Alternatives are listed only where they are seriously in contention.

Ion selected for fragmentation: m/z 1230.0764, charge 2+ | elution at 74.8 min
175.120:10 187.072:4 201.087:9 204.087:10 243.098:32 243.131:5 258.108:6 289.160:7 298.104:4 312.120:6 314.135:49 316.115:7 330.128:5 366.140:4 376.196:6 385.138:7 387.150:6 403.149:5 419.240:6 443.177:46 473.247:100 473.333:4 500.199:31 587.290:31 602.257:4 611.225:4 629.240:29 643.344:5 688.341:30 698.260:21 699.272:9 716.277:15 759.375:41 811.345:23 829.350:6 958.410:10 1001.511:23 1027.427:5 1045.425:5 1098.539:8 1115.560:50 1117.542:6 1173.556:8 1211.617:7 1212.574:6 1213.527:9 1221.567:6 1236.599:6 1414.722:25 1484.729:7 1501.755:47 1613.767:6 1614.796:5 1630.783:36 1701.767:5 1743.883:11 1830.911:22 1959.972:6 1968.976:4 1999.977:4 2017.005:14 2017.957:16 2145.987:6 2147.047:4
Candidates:
* [Acetyl]-AEAEGESLESWLNK[GG]ATNPSNR | very high
Mods: acetylation on the N-terminus and a diglycine remnant of ubiquitin on K14; Monoisotopic mass: 2458.1361 Da; Cleavages seen: 19 of 20; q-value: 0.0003; Protein match: ADP-ribosylation factor-binding protein GGA3 (GGA3, Q9NZ52); Location: 2-22; Neutral mass: 2458.138 Da; Residues whose order the peaks leave open: W11-L12
Fragment assignments:
y4: 473.247
y9: 1115.560
b3: 314.135
y12: 1501.755
b4: 443.177
y7: 759.375
y13: 1630.783
b2: 243.098
b5: 500.199
y5: 587.290
y6: 688.341
b6: 629.240
y11: 1414.722
y8: 1001.511
b8-H2O: 811.345
y15: 1830.911
b7-H2O: 698.260
b7: 716.277
y17: 2017.005
y14: 1743.883
y1: 175.120
b9: 958.410
int EA: 201.087
y9-NH3: 1098.539
y20^2: 1173.556
int EGE: 316.115
y12-NH3: 1484.729
y2: 289.160
y10-NH3: 1211.617
y18: 2145.987
y16: 1959.972
precursor-NH3^2: 1221.567
y13-NH3: 1613.767
int EAEG: 387.150
int AEG: 258.108
int EAE-H2O: 312.120
b8: 829.350
y3: 376.196
int EGES: 403.149
int EAE: 330.128
b10-H2O: 1027.427
b10: 1045.425
int EG: 187.072
int EGE-H2O: 298.104
y17-NH3: 1999.977
b6-H2O: 611.225

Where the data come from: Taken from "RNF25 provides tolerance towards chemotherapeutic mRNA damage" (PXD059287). Material from Homo sapiens was analysed. Conditions of this sample: strain: HAP1; material: cells; dose: 5 µM; time: 4 hours; extract: diGly (ubiquitin remnant) peptide enrichment. Protein digestion was performed with trypsin. Fragmentation by HCD; spectra measured on Q Exactive Plus.